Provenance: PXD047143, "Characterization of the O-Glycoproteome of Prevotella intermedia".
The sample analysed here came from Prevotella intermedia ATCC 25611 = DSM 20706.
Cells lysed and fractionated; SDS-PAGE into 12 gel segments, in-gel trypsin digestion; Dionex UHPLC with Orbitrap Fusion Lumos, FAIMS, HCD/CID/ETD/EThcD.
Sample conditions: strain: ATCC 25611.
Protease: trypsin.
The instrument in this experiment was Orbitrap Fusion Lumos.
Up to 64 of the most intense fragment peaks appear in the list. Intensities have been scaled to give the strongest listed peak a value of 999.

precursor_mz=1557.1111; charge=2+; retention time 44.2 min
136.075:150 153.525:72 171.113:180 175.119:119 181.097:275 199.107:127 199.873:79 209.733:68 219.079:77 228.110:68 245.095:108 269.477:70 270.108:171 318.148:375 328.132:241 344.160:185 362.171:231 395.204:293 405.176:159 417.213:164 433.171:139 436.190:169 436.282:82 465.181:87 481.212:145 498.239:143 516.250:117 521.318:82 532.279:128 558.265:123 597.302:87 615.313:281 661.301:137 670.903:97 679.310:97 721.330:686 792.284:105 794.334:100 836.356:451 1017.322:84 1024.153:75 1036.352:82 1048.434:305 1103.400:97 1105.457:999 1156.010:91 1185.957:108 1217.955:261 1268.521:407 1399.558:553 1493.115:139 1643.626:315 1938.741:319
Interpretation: VAM(ox)PTYPGDYPM(ox)DEDMYGPDDYYGYR - 0.99
Chemical formula: C138H185N29O48S3 | Theoretical neutral mass: 3112.2089 Da | Bond coverage: 14 of 25 | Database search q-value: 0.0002
Identified fragments:
136.075 150 immonium Y
153.525 72 unknown
171.113 180 b2
175.119 119 y1
181.097 275 int(PT-H2O)
199.107 127 int(PT)
199.873 79 unknown
209.733 68 unknown
219.079 77 int(AM(ox))
228.110 68 unknown
245.095 108 int(M(ox)P)
269.477 70 unknown
270.108 171 int(PGD)
318.148 375 b3
328.132 241 unknown
344.160 185 int(PTY-H2O)
362.171 231 int(PTY)
395.204 293 y3
405.176 159 unknown
417.213 164 unknown
433.171 139 int(YPGD)
436.190 169 unknown
436.282 82 unknown
465.181 87 unknown
481.212 145 unknown
498.239 143 b5-H2O
516.250 117 b5
521.318 82 unknown
532.279 128 unknown
558.265 123 y4
597.302 87 unknown
615.313 281 b6-CH4SO
661.301 137 b6-H2O
670.903 97 unknown
679.310 97 b6
721.330 686 y5
792.284 105 unknown
794.334 100 unknown
836.356 451 y6
1017.322 84 unknown
1024.153 75 unknown
1036.352 82 unknown
1048.434 305 y8
1103.400 97 unknown
1105.457 999 y9
1156.010 91 unknown
1185.957 108 y20-CH4SO²⁺
1217.955 261 y20²⁺
1268.521 407 y10
1399.558 553 y11
1493.115 139 unknown
1643.626 315 y13
1938.741 319 y16-CH4SO